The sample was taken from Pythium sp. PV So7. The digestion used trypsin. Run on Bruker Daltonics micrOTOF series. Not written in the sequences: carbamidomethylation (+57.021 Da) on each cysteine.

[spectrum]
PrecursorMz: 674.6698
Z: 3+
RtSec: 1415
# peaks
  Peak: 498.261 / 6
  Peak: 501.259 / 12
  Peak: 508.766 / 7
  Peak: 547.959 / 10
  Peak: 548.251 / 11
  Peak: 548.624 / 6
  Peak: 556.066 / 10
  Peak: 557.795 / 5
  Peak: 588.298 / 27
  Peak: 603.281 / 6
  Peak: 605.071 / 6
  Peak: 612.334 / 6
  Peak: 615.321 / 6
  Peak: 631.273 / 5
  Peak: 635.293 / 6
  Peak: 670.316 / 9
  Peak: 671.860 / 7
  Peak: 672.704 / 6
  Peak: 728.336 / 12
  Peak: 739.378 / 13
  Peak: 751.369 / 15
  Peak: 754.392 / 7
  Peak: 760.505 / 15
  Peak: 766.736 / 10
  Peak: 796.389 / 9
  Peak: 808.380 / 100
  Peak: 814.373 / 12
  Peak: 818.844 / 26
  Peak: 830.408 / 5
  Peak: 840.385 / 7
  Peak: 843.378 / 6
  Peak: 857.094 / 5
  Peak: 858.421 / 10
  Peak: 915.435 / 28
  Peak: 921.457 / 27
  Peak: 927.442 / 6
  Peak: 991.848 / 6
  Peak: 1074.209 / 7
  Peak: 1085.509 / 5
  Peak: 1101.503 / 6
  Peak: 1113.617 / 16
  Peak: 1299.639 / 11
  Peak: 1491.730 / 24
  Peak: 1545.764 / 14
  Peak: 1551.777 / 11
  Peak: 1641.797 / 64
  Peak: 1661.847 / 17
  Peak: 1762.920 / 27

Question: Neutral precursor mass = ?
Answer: Neutral mass = 3 × (m/z − 1.00728) = 2020.988 Da.

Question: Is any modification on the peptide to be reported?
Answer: No, none.

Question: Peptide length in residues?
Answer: Its length is 19 residues.

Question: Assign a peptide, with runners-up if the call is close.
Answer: TAAVQGSGWGWLGYSPEQK 99%

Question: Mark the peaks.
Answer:
mz,ion
501.259,y4
588.298,y5
615.321,b7
751.369,y6
808.380,y7
830.408,a9
840.385,y15 2+
858.421,b9
915.435,b10
921.457,y8
1101.503,b11

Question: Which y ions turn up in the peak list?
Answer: y4, y5, y6, y7, y8 and y15.

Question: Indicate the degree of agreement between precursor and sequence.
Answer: Calculation gives m/z 674.6620, hence an error of +11.5 ppm.